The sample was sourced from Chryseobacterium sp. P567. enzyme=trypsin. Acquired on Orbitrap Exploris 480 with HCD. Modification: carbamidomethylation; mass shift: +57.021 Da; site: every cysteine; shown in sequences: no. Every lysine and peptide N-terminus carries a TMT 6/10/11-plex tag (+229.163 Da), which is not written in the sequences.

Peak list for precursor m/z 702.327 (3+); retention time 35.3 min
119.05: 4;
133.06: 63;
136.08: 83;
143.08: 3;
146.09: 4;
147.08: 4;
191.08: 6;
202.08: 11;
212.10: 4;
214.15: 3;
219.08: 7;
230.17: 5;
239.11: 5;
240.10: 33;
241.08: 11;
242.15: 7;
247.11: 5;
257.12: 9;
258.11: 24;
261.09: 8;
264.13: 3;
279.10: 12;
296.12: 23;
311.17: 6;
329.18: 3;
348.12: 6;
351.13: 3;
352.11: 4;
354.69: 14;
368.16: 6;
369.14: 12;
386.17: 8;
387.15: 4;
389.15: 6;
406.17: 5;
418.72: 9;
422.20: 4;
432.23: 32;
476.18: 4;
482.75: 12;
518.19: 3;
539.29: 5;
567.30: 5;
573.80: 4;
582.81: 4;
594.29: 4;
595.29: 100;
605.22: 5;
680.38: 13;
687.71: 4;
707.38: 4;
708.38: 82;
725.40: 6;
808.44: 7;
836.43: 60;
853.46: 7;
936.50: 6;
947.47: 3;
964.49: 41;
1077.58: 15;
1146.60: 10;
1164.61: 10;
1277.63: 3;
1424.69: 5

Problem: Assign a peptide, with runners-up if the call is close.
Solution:
* SDYLQQLSMEQEQYN (99%)

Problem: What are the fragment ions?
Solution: y1 = 133.06, y2 = 296.12, b2 = 432.23, b3 = 595.29, b4 = 708.38, b5 = 836.43, b6 = 964.49, b7 = 1077.58, b8 = 1164.61, b10 = 1424.69, y2-NH3 = 279.10, y3-H2O = 406.17, b6-NH3 = 947.47, b8-H2O = 1146.60, b9-H2O = 1277.63, a3 = 567.30, a4 = 680.38, a5 = 808.44, a6 = 936.50, SM-CO internal = 191.08, LQ-CO internal = 214.15, SM internal = 219.08, EQ-H2O internal = 240.10, LQ internal = 242.15, QQ internal = 257.12, EQ internal = 258.11, ME internal = 261.09, QLS-H2O internal = 311.17, QLS internal = 329.18, SME internal = 348.12, QEQ-H2O internal = 368.16, EQE-H2O internal = 369.14, QEQ internal = 386.17, EQE internal = 387.15, MEQ internal = 389.15, SMEQ internal = 476.18, MEQE internal = 518.19, Y immonium = 136.08, tag ion = 230.17